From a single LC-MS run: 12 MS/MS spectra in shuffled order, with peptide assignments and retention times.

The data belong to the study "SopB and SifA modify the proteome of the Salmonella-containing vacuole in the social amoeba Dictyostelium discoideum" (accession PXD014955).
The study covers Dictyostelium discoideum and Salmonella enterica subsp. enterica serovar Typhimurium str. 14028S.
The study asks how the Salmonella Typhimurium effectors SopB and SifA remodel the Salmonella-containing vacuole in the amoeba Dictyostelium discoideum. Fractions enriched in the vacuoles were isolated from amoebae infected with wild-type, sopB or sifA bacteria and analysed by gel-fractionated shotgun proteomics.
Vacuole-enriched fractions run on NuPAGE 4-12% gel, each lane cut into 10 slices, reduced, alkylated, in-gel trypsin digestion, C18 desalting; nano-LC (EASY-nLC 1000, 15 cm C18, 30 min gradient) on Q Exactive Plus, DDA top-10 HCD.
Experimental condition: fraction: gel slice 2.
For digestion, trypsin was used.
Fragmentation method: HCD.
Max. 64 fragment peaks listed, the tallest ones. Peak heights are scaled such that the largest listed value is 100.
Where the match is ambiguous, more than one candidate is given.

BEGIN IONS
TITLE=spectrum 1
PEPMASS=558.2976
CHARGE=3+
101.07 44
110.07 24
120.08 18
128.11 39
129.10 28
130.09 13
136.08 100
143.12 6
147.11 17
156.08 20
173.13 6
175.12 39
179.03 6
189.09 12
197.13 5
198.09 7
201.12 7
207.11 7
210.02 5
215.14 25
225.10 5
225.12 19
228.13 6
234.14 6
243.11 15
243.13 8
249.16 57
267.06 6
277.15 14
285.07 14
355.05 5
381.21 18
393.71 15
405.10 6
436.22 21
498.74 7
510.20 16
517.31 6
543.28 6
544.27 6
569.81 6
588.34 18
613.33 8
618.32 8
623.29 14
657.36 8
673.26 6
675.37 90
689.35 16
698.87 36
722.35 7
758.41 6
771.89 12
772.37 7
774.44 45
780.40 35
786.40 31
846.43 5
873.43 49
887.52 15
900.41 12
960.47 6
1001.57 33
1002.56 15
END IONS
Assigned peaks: 175.12 y1, 517.31 y4, 588.34 y5, 675.37 y6, 774.44 y7, 887.52 y8, 1001.57 y9, 569.81 y10(2+), 613.33 y11(2+), 698.87 y13(2+), 780.40 y14(2+), 277.15 b2, 657.36 y6-H2O, 771.89 y14-NH3(2+), 249.16 a2, 225.10 int. SH, 228.13 int. NL, 101.07 Imm-Q, 110.07 Imm-H, 136.08 Imm-Y
First choice: IYGNSHNLVSATQIR 99%
RT: 10.6 min

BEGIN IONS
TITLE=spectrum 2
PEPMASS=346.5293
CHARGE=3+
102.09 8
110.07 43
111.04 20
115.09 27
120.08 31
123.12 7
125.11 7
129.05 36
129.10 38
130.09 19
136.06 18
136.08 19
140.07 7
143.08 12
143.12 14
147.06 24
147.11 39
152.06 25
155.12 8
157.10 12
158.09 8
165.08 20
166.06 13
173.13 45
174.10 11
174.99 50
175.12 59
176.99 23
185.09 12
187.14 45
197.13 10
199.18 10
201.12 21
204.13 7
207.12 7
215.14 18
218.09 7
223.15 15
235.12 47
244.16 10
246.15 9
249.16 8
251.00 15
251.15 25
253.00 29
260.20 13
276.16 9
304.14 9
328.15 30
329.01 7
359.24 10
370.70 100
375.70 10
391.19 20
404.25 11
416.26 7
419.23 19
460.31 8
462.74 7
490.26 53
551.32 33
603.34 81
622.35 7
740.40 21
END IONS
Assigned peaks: 175.12 y1, 391.19 y3, 490.26 y4, 603.34 y5, 740.40 y6, 370.70 y6(2+), 419.23 y7(2+), 462.74 y8(2+), 201.12 b2, 158.09 y1-NH3, 173.13 a2, 110.07 Imm-H
First choice: LSPHLVTDR 99%
RT: 6.8 min

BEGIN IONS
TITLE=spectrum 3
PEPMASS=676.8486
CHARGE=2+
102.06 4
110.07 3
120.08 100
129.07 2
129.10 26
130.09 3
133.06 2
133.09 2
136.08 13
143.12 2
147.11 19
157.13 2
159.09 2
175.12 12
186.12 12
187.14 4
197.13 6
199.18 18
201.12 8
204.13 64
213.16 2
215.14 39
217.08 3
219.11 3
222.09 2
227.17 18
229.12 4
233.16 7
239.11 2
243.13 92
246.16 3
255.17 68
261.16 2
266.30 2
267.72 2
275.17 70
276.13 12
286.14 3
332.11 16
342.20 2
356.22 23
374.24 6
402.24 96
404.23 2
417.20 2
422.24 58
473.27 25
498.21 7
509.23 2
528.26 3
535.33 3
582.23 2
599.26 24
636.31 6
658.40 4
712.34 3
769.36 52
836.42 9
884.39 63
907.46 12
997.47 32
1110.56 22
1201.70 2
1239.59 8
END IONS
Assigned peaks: 175.12 y1, 498.21 y3, 599.26 y4, 712.34 y5, 769.36 y6, 884.39 y7, 997.47 y8, 1110.56 y9, 1239.59 y10, 243.13 b2, 356.22 b3, 582.23 y4-NH3, 215.14 a2, 286.14 int. LDG, 342.20 int. LLD, 102.06 Imm-E, 136.08 Imm-Y
First choice: IELLDGITC[+57.0215]YR 99%
RT: 17.3 min

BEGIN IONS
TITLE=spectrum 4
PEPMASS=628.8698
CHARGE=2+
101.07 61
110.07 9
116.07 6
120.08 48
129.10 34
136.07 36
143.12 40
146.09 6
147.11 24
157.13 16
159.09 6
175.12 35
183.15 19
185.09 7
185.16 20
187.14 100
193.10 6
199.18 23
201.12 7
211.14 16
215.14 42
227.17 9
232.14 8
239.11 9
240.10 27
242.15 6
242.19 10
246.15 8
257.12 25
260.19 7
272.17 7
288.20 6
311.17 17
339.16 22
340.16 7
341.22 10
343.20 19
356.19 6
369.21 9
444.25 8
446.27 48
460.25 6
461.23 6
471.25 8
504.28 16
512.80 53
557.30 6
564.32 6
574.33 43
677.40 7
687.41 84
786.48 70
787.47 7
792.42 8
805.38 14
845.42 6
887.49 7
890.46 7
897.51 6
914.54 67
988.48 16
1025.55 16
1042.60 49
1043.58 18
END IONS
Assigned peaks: 175.12 y1, 288.20 y2, 446.27 y4, 574.33 y5, 687.41 y6, 786.48 y7, 914.54 y8, 1042.60 y9, 215.14 b2, 343.20 b3, 471.25 b4, 557.30 y5-NH3, 897.51 y8-NH3, 512.80 y9-H2O(2+), 187.14 a2, 242.15 int. LQ, 257.12 int. QQ, 341.22 int. QVL, 356.19 int. QQV, 101.07 Imm-Q
First choice: TLQQVLQGTLR 99%
RT: 15.6 min

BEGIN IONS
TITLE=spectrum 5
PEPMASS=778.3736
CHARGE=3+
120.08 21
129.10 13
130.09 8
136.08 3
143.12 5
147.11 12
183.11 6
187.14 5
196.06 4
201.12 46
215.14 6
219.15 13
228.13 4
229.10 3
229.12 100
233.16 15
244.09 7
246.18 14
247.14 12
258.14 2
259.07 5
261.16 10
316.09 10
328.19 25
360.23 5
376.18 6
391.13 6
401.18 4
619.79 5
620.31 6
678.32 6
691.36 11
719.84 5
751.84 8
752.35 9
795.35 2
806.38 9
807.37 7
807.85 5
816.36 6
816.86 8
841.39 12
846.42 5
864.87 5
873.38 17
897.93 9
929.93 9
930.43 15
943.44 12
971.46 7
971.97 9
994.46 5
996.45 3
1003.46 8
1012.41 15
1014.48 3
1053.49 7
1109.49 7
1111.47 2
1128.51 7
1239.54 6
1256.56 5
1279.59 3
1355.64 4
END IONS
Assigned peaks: 147.11 y1, 246.18 y2, 620.31 y6, 691.36 y7, 806.38 y8, 943.44 y9, 1014.48 y10, 1128.51 y11, 1256.56 y12, 1355.64 y13, 678.32 y13(2+), 751.84 y14(2+), 816.36 y15(2+), 873.38 y16(2+), 929.93 y17(2+), 1003.46 y18(2+), 229.12 b2, 328.19 b3, 129.10 y1-H2O, 130.09 y1-NH3, 996.45 y10-H2O, 1111.47 y11-NH3, 1239.54 y12-NH3, 619.79 y12-H2O(2+), 807.37 y15-H2O(2+), 807.85 y15-NH3(2+), 841.39 y16-CH4SO(2+), 864.87 y16-NH3(2+), 897.93 y17-CH4SO(2+), 971.46 y18-CH4SO(2+), 994.46 y18-H2O(2+), 201.12 a2, 219.15 int. VF-CO, 228.13 int. LN, 233.16 int. FL-CO, 244.09 int. NE, 247.14 int. VF, 261.16 int. FL, 360.23 int. VFL, 376.18 int. EVF, 391.13 int. NEM[+15.9949], 120.08 Imm-F, 816.86 y15(2+) iso1, 930.43 y17(2+) iso1
First choice: VEVFLNEM[+15.9949]VQNAHDAGSTEVK 99%
RT: 12.0 min

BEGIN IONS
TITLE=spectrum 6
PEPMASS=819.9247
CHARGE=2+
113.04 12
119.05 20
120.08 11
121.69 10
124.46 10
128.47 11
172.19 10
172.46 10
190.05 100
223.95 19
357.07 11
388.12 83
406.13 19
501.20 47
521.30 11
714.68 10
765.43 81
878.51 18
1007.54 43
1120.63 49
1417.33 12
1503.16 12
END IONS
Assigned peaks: 521.30 y4, 765.43 y6, 878.51 y7, 1007.54 y8, 1120.63 y9, 190.05 b1, 406.13 b3, 388.12 b3-H2O, 501.20 b4-H2O, 120.08 Imm-F
First choice: [+42.0106]-M[+15.9949]ESLIELPFNFLK 99%
RT: 28.4 min

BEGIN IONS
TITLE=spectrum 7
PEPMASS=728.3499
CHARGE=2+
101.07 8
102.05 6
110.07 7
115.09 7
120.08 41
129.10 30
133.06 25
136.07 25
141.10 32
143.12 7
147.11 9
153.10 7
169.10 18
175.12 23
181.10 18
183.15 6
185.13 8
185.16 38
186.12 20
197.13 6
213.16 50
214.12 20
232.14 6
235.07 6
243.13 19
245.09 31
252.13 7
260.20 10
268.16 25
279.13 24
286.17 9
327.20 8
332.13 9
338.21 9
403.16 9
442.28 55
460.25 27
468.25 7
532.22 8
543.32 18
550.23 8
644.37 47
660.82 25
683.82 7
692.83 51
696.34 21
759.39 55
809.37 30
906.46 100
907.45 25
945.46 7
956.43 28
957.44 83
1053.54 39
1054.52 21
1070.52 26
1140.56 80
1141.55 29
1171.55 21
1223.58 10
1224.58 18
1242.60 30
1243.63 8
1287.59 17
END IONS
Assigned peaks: 175.12 y1, 232.14 y2, 442.28 y4, 543.32 y5, 644.37 y6, 759.39 y7, 906.46 y8, 1053.54 y9, 1140.56 y10, 1287.59 y11, 692.83 y12(2+), 169.10 b2, 403.16 b4, 550.23 b5, 683.82 y12-H2O(2+), 252.13 b3-CH4SO, 532.22 b5-H2O, 141.10 a2, 696.34 parent-CH4SO(2+), 235.07 int. M[+15.9949]S, 245.09 int. PM[+15.9949], 268.16 int. PLG, 332.13 int. PM[+15.9949]S, 120.08 Imm-F
First choice: APM[+15.9949]SFFDTTPLGR 99%
RT: 16.2 min

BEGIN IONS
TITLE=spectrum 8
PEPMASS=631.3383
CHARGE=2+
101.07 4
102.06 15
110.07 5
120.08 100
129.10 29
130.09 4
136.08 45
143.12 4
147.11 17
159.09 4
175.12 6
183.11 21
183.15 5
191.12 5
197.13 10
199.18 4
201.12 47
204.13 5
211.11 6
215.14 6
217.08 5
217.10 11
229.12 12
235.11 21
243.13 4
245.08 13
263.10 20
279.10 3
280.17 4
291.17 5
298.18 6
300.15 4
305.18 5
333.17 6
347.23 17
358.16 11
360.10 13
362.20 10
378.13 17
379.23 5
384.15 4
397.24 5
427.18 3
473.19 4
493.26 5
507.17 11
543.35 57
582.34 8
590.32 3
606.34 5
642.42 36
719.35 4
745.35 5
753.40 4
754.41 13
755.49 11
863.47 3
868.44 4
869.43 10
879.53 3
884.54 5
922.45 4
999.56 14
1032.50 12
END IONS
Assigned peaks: 147.11 y1, 347.23 y3, 543.35 y5, 642.42 y6, 755.49 y7, 884.54 y8, 999.56 y9, 263.10 b2, 378.13 b3, 507.17 b4, 129.10 y1-H2O, 130.09 y1-NH3, 235.11 a2, 183.11 int. VT-H2O, 197.13 int. VP, 201.12 int. VT, 215.14 int. EI-CO, 217.08 int. DE-CO, 243.13 int. EI, 245.08 int. DE, 280.17 int. PVT-H2O, 298.18 int. PVT, 358.16 int. DEI, 360.10 int. DDE, 397.24 int. VPVT, 473.19 int. DDEI, 102.06 Imm-E, 120.08 Imm-F
First choice: FDDEIVPVTVK 99%
Likely also present: EVYDFLSTSAK (2+, m/z 630.31): 229.12 b2, 305.18 y3, 493.26 y5, 606.34 y6, 868.44 y8
RT: 14.8 min

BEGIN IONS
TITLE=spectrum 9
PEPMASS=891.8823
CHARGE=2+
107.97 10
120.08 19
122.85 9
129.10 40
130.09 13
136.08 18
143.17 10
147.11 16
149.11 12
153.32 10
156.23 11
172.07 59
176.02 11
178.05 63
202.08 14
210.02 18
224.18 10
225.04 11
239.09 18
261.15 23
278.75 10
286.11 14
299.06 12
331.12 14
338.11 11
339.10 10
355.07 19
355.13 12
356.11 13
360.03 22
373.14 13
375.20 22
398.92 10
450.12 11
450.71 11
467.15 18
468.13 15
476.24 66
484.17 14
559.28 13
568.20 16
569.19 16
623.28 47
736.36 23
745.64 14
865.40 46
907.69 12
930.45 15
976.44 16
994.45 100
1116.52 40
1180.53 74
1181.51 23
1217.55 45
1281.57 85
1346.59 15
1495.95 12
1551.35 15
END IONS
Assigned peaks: 147.11 y1, 261.15 y2, 375.20 y3, 476.24 y4, 623.28 y5, 736.36 y6, 865.40 y7, 994.45 y8, 1180.53 y9, 1281.57 y10, 172.07 b2, 286.11 b3, 373.14 b4, 129.10 y1-H2O, 130.09 y1-NH3, 976.44 y8-H2O, 1116.52 y9-CH4SO, 355.13 b4-H2O, 356.11 b4-NH3, 484.17 b5-H2O, 202.08 int. NS, 331.12 int. NSE
First choice: GNNSETWEELM[+15.9949]TNNK 99%
RT: 11.4 min

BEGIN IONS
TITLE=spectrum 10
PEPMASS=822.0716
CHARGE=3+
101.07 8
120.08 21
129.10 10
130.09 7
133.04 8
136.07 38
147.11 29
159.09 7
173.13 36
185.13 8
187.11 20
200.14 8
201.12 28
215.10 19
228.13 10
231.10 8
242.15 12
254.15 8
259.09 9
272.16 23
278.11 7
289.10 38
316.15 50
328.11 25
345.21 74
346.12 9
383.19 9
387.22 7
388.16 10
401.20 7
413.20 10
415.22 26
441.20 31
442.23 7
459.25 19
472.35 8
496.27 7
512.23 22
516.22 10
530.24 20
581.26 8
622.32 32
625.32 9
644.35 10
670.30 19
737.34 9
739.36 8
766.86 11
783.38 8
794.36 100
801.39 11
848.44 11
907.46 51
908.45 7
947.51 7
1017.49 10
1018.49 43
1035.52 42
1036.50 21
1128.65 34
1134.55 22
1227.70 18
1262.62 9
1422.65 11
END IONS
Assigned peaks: 147.11 y1, 345.21 y3, 459.25 y4, 622.32 y5, 737.34 y6, 794.36 y7, 907.46 y8, 1035.52 y9, 1262.62 y11, 1422.65 y12, 259.09 b2, 346.12 b3, 530.24 b5, 801.39 b8, 129.10 y1-H2O, 130.09 y1-NH3, 442.23 y4-NH3, 1017.49 y9-H2O, 1018.49 y9-NH3, 766.86 y13-H2O(2+), 328.11 b3-H2O, 441.20 b4-H2O, 512.23 b5-H2O, 625.32 b6-H2O, 783.38 b8-H2O, 231.10 a2, 185.13 int. LA, 200.14 int. QV-CO, 228.13 int. QV, 242.15 int. LQ, 254.15 int. SLA-H2O, 272.16 int. SLA, 278.11 int. YN, 289.10 int. QC[+57.0215], 388.16 int. C[+57.0215]QV, 401.20 int. ESLA, 516.22 int. QC[+57.0215]QV, 101.07 Imm-Q, 133.04 Imm-C(cam), 136.07 Imm-Y
First choice: EESLALSALQC[+57.0215]QVQLGDYNPTK 99%
Likely also present: SIDVVNQSDLVVLIK (2+, m/z 821.47): 201.12 b2, 316.15 b3, 415.22 b4, 472.35 y4, 1128.65 y10
RT: 19.4 min

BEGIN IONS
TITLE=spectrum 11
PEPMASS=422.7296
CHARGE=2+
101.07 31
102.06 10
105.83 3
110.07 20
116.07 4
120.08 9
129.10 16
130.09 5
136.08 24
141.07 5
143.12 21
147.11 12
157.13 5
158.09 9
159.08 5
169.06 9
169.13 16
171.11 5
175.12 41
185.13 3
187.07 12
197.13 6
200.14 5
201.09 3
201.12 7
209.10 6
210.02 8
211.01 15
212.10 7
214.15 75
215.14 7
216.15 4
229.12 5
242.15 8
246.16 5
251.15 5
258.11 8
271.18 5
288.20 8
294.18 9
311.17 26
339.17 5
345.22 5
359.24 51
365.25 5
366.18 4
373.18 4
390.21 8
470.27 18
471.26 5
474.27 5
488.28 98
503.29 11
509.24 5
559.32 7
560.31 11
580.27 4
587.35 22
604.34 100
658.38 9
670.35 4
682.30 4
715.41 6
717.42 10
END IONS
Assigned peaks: 175.12 y1, 288.20 y2, 359.24 y3, 488.28 y4, 587.35 y5, 294.18 y5(2+), 658.38 y6, 715.41 y7, 187.07 b2, 258.11 b3, 158.09 y1-NH3, 271.18 y2-NH3, 470.27 y4-H2O, 169.06 b2-H2O, 339.17 b4-H2O, 102.06 a1, 159.08 a2
First choice: EGAVEALR 99%
RT: 6.7 min

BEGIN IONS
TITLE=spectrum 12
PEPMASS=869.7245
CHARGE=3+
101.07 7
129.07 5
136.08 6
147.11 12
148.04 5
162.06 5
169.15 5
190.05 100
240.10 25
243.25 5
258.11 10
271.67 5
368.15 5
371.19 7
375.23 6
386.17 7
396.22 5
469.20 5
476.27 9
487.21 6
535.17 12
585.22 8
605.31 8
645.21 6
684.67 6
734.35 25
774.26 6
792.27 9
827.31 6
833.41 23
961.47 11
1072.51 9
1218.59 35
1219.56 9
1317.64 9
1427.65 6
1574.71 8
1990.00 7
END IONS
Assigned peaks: 147.11 y1, 375.23 y3, 476.27 y4, 605.31 y5, 734.35 y6, 833.41 y7, 961.47 y8, 1218.59 y10, 1317.64 y11, 190.05 b1, 535.17 b4, 792.27 b6, 1072.51 y9-NH3, 645.21 b5-H2O, 774.26 b6-H2O, 162.06 a1, 240.10 int. QE-H2O, 258.11 int. QE, 368.15 int. QEQ-H2O, 371.19 int. EQI, 386.17 int. QEQ, 487.21 int. TQEQ, 101.07 Imm-Q
First choice: [+42.0106]-M[+15.9949]EDTQEQIEQVEQQVEETVEK 99%
RT: 24.1 min